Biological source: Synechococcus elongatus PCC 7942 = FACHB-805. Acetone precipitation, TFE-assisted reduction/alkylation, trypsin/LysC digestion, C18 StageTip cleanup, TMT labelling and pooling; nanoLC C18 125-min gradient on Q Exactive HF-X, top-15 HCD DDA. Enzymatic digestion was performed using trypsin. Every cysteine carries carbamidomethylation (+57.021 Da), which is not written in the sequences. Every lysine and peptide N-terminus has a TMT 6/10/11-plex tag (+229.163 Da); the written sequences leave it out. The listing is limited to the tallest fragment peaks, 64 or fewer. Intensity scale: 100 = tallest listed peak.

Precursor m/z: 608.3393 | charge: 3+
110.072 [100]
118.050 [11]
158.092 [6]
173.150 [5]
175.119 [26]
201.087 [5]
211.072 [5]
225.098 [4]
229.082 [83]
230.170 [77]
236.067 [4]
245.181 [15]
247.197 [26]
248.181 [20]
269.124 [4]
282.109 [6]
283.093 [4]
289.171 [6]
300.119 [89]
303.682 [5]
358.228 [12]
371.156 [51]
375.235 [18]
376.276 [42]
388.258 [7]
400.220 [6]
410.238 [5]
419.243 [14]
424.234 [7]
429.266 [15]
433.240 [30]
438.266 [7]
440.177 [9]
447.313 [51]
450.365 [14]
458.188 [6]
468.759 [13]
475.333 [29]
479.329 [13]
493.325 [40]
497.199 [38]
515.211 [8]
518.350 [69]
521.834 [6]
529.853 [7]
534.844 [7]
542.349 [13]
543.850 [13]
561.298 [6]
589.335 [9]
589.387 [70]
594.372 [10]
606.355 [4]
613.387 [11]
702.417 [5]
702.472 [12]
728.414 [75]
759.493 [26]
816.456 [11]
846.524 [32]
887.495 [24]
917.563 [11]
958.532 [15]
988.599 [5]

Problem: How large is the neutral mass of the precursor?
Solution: Subtract 1.00728 from the m/z and multiply the result by 3: 1821.996 Da.

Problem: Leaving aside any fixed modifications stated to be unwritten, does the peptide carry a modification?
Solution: No.

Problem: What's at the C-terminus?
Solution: Arginine, written R.

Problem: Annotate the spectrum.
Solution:
y1 +R	175.119
y3 +TV	375.235
y5 +VD	589.335
y6 +L	702.417
y7 +N	816.456
y8 +A	887.495
y9 +A	958.532
b1 +Q	358.228
b2 +A	429.266
b3 +I	542.349
b4 +A	613.387
b5 +D	728.414
b6++ +H	433.240
b7++ +A	468.759
b9++ +AN	561.298
y1-NH3	158.092
y7-NH3++	400.220
b6-H2O++	424.234
H immonium	110.072
cleaved tag	230.170

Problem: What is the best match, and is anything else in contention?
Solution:
1) QAIADHAANLVDTVR	99%

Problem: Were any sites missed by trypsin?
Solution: No site was missed.

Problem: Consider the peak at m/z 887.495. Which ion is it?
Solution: m/z 887.495 is due to y8, that is, the last 8 residues (ANLVDTVR), charge 1+.

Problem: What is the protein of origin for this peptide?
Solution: Dihydrolipoyl dehydrogenase (Synpcc7942_1198, Q31NZ1), residues 86 to 100 (shared; other genes: 2).

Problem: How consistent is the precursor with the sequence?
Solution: Referenced to the computed m/z of 608.3373, the error is +3.3 ppm.